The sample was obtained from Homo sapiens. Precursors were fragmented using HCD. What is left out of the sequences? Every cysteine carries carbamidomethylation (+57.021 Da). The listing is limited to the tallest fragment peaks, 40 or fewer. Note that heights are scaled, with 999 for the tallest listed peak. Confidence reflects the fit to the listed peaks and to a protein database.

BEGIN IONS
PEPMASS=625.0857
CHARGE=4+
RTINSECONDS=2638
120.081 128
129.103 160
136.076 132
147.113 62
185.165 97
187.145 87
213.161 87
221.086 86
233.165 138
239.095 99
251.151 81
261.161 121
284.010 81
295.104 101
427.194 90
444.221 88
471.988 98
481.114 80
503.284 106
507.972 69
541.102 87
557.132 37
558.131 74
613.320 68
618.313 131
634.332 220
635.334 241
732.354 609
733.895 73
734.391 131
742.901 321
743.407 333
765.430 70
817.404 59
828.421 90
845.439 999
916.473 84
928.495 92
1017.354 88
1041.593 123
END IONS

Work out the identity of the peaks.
{"y1": 147.113, "y4": 503.284, "y5": 618.313, "y6": 732.354, "y7": 845.439, "y8": 916.473, "b2": 261.161, "b7": 765.430, "b8": 928.495, "b13++": 742.901, "y1-H2O": 129.103, "b13-H2O++": 733.895, "b13-NH3++": 734.391, "a2": 233.165, "int. KNSN": 444.221, "F immonium": 120.081, "Y immonium": 136.076, "b13++ 13C": 743.407}

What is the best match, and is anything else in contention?
- IFAKFSAYIKNSNPALNDNLEK, 99%

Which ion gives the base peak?
That's y7 at m/z 845.439, in other words the last 7 residues (LNDNLEK), charge 1+.